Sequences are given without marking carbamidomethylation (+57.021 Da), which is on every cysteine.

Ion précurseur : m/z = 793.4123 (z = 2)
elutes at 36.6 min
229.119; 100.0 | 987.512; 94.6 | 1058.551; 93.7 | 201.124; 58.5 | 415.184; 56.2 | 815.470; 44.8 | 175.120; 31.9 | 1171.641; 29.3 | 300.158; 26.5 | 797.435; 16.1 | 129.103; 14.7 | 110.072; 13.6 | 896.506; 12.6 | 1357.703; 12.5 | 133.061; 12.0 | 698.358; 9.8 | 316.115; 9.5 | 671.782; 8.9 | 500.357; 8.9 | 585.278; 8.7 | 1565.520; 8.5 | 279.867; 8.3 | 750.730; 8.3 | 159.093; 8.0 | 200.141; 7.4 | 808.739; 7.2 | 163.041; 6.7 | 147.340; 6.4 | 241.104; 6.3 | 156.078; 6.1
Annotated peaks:
b(2)	229.119
y(8)	987.512
y(9)	1058.551
a(2)	201.124
b(4)	415.184
y(1)	175.120
y(10)	1171.641
b(3)	300.158
y(12)	1357.703
Sequences that fit:
1. DLADIAAFFRSGFR - 0.90
Molecular formula: C73H108N20O20
Calculated mass: 1584.8049 Da
Share of listed intensity explained: 68%
Backbone bonds with an ion: 6 of 13
Protein match: non-specific serine/threonine protein kinase (TRIO, A0AAA9RWB8)
Location: 47-60
Organism: Bos taurus

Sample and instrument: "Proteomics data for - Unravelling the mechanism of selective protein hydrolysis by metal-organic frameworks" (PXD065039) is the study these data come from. The analysed material came from Bos taurus. The peptides result from digestion with trypsin. Spectra from Q Exactive HF.